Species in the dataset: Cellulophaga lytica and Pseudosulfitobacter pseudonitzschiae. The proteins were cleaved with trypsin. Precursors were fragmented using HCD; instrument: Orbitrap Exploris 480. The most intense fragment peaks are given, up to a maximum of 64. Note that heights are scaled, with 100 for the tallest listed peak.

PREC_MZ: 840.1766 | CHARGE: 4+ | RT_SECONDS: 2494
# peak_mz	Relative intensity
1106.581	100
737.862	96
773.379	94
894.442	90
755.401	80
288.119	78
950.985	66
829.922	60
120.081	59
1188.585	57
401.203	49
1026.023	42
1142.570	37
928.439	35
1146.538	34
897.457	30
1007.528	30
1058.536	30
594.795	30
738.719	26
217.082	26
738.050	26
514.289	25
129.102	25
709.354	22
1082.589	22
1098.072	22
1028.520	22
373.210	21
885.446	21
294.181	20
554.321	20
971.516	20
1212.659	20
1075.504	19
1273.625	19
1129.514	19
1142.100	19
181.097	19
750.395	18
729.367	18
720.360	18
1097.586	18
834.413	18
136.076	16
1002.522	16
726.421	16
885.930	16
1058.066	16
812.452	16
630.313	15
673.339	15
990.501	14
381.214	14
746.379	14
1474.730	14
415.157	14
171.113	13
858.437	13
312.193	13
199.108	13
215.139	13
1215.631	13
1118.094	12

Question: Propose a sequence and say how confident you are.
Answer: TDAIINNADFAPTLIELAGGTAPEKMQGHSFK [99%]

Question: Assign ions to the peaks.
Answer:
y21++	1106.581
y14++	737.862
y15++	773.379
y17++	894.442
b3+	288.119
y18++	950.985
y16++	829.922
F immonium	120.081
y10+	1188.585
b4+	401.203
b9+	928.439
b11+	1146.538
y19++	1007.528
y10++	594.795
b2+	217.082
y21+++	738.050
b5+	514.289
y1-H2O+	129.102
y13++	709.354
y21-NH3++	1098.072
a4+	373.210
y17-H2O++	885.446
y2+	294.181
int PTLIE	554.321
b10+	1075.504
b11-NH3+	1129.514
y22++	1142.100
int PT-H2O	181.097
y21-H2O++	1097.586
y17-NH3++	885.930
y20++	1058.066
y11++	630.313
y3+	381.214
y14+	1474.730
int NNAD	415.157
int PT-CO	171.113
int PTL	312.193
int PT	199.108
int TL	215.139
y23++	1215.631

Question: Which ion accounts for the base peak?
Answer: m/z 1106.581 is labelled y21++, which refers to the last 21 residues (PTLIELAGGTAPEKMQGHSFK), charge 2+.